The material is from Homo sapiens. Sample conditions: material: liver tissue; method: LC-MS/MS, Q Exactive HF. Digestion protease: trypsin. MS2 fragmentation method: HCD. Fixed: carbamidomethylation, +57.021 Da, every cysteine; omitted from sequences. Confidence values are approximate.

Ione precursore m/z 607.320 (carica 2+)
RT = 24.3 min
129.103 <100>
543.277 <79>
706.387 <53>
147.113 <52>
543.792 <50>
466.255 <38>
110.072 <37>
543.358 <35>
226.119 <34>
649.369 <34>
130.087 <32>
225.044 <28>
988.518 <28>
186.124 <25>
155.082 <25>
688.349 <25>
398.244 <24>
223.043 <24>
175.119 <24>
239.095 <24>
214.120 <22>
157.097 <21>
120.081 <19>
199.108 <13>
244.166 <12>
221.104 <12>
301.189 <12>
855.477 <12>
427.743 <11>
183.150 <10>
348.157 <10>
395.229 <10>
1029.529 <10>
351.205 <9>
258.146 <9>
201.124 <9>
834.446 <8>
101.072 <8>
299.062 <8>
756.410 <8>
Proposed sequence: GAPGPQGPPGPPGK
Confidence: high
Modified residues: none
Explained intensity: 45%
Species: Homo sapiens
Measured neutral mass: 1212.625 Da
Residues whose order the peaks leave open: G1-P3, P8-G10, P12-G13
Assignments:
147.113 → y1
301.189 → y3
398.244 → y4
649.369 → y7
706.387 → y8
834.446 → y9
466.255 → y10++
988.518 → y11
226.119 → b3
129.103 → y1-H2O
130.087 → y1-NH3
186.124 → y2-H2O
101.072 → a2